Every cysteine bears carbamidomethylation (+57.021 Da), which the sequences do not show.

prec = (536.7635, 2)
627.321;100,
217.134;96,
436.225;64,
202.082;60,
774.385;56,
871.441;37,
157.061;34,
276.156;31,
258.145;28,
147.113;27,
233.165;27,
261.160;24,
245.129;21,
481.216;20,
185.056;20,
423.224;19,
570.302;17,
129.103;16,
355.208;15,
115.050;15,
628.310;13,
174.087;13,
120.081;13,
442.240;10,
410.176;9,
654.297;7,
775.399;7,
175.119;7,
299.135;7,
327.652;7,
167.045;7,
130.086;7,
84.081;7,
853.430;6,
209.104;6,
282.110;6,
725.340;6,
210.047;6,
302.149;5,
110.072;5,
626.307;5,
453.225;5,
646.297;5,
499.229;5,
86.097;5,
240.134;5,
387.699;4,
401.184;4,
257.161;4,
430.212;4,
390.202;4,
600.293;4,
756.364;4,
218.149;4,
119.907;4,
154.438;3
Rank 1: SNPFGGASHAK
Confidence: high
Backbone bonds with an ion: 8 of 10; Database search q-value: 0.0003; Protein's organism: Caenorhabditis elegans; Precursor neutral mass: 1071.512 Da; Stretches of unproven order: S1-N2, G6-A7
Peak assignments: y7 (627.321); internal PF-CO (217.134); y9²⁺ (436.225); b2 (202.082); y8 (774.385); y9 (871.441); y1 (147.113); internal PF (245.129); b2-NH3 (185.056); y6 (570.302); y1-H2O (129.103); y3 (355.208); internal GG (115.050); a2 (174.087); Imm-F (120.081); y4 (442.240); b3 (299.135); y1-NH3 (130.086); Imm-K-NH3 (84.081); y9-H2O (853.430); internal HA (209.104); b3-NH3 (282.110); internal PFG (302.149); Imm-H (110.072); y8²⁺ (387.699); internal PFGGA (430.212); y2 (218.149)

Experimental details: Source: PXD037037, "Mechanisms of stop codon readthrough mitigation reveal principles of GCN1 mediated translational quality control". Organisms in this study: Caenorhabditis elegans and Homo sapiens. The digest was prepared with trypsin. Instrument and fragmentation method: Q Exactive HF, HCD.